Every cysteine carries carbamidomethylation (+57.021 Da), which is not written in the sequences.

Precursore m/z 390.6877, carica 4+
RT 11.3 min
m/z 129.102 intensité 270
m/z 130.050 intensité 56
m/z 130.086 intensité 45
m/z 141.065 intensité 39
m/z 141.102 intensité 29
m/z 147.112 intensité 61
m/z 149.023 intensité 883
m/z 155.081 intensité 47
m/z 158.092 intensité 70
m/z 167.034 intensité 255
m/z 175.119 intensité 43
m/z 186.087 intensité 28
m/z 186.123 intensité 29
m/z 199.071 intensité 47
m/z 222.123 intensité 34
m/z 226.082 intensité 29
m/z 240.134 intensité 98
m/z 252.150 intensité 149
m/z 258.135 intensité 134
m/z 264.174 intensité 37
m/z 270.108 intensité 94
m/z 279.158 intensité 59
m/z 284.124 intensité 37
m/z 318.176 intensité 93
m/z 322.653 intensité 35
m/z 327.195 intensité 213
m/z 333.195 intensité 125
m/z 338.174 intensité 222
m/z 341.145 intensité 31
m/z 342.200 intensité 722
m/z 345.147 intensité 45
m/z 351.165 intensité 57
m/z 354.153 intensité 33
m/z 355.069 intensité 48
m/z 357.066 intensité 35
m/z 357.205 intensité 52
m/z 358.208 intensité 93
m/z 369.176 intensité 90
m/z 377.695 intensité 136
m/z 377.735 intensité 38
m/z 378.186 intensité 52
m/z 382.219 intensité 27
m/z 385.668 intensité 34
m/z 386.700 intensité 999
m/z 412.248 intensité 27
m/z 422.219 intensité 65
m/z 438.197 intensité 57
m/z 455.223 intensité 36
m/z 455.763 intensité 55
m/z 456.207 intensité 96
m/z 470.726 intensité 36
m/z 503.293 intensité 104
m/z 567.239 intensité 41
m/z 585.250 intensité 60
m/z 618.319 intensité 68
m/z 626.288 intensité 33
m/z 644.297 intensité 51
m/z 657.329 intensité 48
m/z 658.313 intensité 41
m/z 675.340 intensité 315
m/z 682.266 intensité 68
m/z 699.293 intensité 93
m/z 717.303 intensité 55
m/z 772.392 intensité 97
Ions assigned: 129.102 [y1-H2O]; 130.086 [y1-NH3]; 147.112 [y1]; 155.081 [internal PG]; 158.092 [internal NA-CO]; 186.087 [internal NA]; 186.123 [internal GK]; 240.134 [b2-H2O]; 252.150 [y5++]; 258.135 [y8+++]; 270.108 [internal PGD]; 318.176 [y3]; 338.174 [y7++]; 341.145 [internal APGD]; 369.176 [b3-H2O]; 377.695 [y8-H2O++]; 378.186 [y8-NH3++]; 385.668 [b7-H2O++]; 386.700 [y8++]; 422.219 [y9++]; 455.223 [internal PGDGK]; 456.207 [b4-H2O]; 470.726 [y10-NH3++]; 503.293 [y5]; 585.250 [b5-H2O]; 618.319 [y6]; 657.329 [y7-H2O]; 658.313 [y7-NH3]; 675.340 [y7]; 699.293 [b6-H2O]; 717.303 [b6]; 772.392 [y8]
Putative peptide: EKESENAPGDGKGNK
Confidence in the match: secure
Precursor mass error: -0.4 ppm
Explained intensity: 53%
Cleavages seen: 7 of 14
From protein: E3 ubiquitin-protein ligase RBBP6 (RBBP6, Q7Z6E9)
Location: 918-932
Measured neutral mass: 1558.722 Da
Residues the ladder does not order: E1-N6, G11-K12, G13-N14

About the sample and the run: The analysed material came from Homo sapiens. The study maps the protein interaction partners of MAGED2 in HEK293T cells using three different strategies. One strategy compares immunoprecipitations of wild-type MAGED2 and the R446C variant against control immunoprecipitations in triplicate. Conditions of this sample: strain: HEK293T; material: cells. The protease used was trypsin. Ions fragmented via HCD.